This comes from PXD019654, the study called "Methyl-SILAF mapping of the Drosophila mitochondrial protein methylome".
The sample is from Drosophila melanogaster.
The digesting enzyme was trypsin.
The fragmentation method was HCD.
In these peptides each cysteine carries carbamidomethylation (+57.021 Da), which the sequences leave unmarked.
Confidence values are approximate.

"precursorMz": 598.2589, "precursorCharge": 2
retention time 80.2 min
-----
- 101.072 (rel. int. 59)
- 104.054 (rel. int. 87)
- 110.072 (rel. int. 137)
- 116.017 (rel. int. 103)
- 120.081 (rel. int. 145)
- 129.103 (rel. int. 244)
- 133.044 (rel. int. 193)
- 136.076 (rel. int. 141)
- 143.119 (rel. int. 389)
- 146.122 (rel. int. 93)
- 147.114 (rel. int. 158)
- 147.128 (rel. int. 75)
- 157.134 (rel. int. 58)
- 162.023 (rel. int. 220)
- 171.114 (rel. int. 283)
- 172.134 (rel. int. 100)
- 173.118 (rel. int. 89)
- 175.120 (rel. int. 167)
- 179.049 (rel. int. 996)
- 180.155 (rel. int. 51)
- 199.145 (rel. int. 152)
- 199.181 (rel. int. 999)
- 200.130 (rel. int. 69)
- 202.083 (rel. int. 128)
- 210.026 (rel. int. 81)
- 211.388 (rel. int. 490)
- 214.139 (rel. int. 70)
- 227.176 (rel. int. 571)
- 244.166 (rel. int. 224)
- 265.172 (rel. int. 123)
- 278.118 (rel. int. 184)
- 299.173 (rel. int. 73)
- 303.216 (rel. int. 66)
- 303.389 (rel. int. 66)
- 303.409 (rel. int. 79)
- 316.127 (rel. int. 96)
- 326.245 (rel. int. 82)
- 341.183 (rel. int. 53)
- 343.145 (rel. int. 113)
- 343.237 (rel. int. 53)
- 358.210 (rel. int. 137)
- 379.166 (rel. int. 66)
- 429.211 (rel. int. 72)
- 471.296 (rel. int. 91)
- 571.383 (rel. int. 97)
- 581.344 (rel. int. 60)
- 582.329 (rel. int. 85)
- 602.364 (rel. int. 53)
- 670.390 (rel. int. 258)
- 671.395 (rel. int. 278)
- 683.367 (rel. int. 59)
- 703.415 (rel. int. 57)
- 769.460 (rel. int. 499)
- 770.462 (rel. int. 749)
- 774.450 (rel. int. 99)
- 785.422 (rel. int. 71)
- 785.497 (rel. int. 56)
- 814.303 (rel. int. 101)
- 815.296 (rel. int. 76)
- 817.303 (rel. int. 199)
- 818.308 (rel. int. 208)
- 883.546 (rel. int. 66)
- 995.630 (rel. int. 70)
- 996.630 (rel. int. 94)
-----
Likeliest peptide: SNNLECVTVC
Confidence in the match: 0.85
Next best: -
Elemental formula: C46H78N14O19S2
Theoretical neutral mass: 1194.5009 Da
Error: +2.0 ppm
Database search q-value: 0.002
Organism: Drosophila melanogaster
Precursor neutral mass: 1194.503 Da
Peak annotations: y1 (179.049) | C(cam) immonium (133.044) | y2 (278.118) | b2 (202.083) | b3 (316.127) | b4 (429.211) | y3 (379.166)